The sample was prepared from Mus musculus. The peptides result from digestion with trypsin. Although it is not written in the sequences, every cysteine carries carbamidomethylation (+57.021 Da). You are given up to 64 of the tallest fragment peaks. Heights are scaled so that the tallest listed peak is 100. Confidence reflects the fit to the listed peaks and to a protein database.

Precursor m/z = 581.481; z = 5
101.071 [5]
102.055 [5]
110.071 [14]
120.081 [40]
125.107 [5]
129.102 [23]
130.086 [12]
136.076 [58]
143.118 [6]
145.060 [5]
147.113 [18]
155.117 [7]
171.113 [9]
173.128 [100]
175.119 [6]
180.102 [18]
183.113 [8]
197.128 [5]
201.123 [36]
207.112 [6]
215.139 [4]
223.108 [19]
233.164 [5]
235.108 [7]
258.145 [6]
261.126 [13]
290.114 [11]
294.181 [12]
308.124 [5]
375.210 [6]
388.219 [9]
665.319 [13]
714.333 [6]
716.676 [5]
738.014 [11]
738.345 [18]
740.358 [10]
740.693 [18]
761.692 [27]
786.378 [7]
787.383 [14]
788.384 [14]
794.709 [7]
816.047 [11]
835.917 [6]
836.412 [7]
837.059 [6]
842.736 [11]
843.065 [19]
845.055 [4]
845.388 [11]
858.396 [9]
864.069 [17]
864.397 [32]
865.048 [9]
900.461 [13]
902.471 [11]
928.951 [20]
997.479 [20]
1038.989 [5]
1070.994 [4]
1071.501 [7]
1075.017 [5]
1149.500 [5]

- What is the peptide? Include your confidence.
  LSLGSYAAM(+15.99)HGEFYCRPHFQQLFK, 0.99

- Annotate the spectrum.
  147.113 → y1
294.181 → y2
835.917 → y12^2
928.951 → y14^2
997.479 → y15^2
665.319 → y15^3
1070.994 → y16^2
714.333 → y16^3
738.014 → y17^3
761.692 → y18^3
816.047 → y19^3
845.055 → y20^3
864.069 → y21^3
201.123 → b2
129.102 → y1-H2O
130.086 → y1-NH3
183.113 → b2-H2O
173.128 → a2
143.118 → int(LG-CO)
145.060 → int(GS)
171.113 → int(LG)
207.112 → int(YA-CO)
235.108 → int(YA)
258.145 → int(SLG)
290.114 → int(AAM(+15.99))
308.124 → int(GSY)
101.071 → Q immonium
102.055 → E immonium
110.071 → H immonium
120.081 → F immonium
136.076 → Y immonium
738.345 → y17^3 iso1
836.412 → y12^2 iso1
845.388 → y20^3 iso1
864.397 → y21^3 iso1
1071.501 → y16^2 iso1

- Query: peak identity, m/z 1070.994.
  The identity of the m/z 1070.994 peak is y16^2: the last 16 residues (MHGEFYCRPHFQQLFK), charge 2+.

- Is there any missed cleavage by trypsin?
  No site was missed.